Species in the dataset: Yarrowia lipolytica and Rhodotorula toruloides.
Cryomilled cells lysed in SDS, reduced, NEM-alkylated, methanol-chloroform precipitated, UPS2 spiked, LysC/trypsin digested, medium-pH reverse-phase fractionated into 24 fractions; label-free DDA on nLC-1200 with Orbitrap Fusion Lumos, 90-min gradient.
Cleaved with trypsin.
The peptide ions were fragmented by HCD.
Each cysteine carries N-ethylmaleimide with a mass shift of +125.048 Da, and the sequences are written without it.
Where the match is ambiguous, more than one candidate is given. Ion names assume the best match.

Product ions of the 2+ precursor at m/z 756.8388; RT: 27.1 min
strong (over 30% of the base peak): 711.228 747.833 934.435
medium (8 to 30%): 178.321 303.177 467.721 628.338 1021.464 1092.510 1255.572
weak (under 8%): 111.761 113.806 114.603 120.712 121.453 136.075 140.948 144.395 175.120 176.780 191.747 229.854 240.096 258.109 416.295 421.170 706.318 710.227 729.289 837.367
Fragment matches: y1 +R (175.12), y2 +Q (303.18), y7 (934.44), y7²⁺ (467.72), y8 +S (1021.46), y9 +A (1092.51), y10 +Y (1255.57), b2 +QE (258.11), b3 +Y (421.17), b2-H2O (240.10), parent-H2O²⁺ (747.83), Y immonium (136.08)
Proposed peptide: QEYASPQQYDQR (secure, 99%)
Modified residues: none
Calculated monoisotopic mass: 1511.6641 Da
Precursor error: -0.7 ppm
Protein match: Cell polarity protein (FGENESH: predicted gene_9.219, A0A0K3CK10)
Protein positions: 870-881
Taxon: Rhodotorula toruloides
Measured neutral mass: 1511.663 Da
Stretches of unproven order: Q1-E2, P6-D10